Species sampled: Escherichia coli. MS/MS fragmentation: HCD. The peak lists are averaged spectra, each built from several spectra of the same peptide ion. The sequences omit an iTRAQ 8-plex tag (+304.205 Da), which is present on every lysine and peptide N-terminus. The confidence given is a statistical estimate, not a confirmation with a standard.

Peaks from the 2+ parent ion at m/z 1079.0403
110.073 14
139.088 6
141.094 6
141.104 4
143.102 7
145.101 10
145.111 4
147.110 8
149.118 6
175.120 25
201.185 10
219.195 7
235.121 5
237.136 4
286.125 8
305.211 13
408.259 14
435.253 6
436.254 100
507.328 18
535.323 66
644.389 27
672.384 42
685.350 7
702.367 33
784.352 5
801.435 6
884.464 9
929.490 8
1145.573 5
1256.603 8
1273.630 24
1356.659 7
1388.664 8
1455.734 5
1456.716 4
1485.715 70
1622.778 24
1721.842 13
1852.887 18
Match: MVHPDQSEQVPGMIER 99%
Mods: only the fixed ones
Molecular formula: C84[13C]7H149N26[15N]O29S2
Calculated mass: 2156.0661 Da
Share of listed intensity explained: 85%
Backbone bonds with an ion: 10 of 15
Protein: Small ribosomal subunit protein bS6 (rpsF, P02358)
Protein's organism: Escherichia coli
Peaks accounted for: immonium H = 110.07, y(1) = 175.12, HP internal = 235.12, VH internal = 237.14, PGM internal = 286.13, cleaved tag = 305.21, a(1) = 408.26, b(1) = 436.25, a(2) = 507.33, b(2) = 535.32, a(3) = 644.39, b(3) = 672.38, y(6)-17 = 685.35, y(6) = 702.37, y(7) = 801.44, b(5) = 884.46, y(8) = 929.49, y(10) = 1145.57, y(11)-17 = 1256.60, y(11) = 1273.63, b(9) = 1356.66, y(12) = 1388.66, b(10) = 1455.73, b(10) 13C = 1456.72, y(13) = 1485.72, y(14) = 1622.78, y(15) = 1721.84